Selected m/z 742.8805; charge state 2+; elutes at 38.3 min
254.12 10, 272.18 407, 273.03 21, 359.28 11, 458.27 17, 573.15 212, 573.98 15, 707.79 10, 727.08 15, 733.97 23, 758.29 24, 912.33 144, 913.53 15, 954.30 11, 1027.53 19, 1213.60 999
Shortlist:
  [+229.1629]-EVN[+0.9840]GQPVGSDPR (prob. 0.99)
Formula: C59[13C]4H102N17[15N]O23
Precursor mass error: -0.4 ppm
Intensity explained: 95%
Bond coverage: 4 of 11
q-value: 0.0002
Organism: Mus musculus
Neutral mass: 1483.746 Da
Identified fragments: 254.12 -> y2-H2O, 272.18 -> y2, 458.27 -> b2, 573.15 -> b3, 573.98 -> b3 iso1, 733.97 -> prec-H2O++, 758.29 -> b5, 912.33 -> y9, 1213.60 -> b10

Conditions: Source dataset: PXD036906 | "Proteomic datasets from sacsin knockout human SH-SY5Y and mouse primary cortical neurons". Species sampled: Mus musculus. Proteolytic enzyme: trypsin. Fragmentation was carried out by CID. Fragment masses are of low resolution, good to about 0.5 m/z.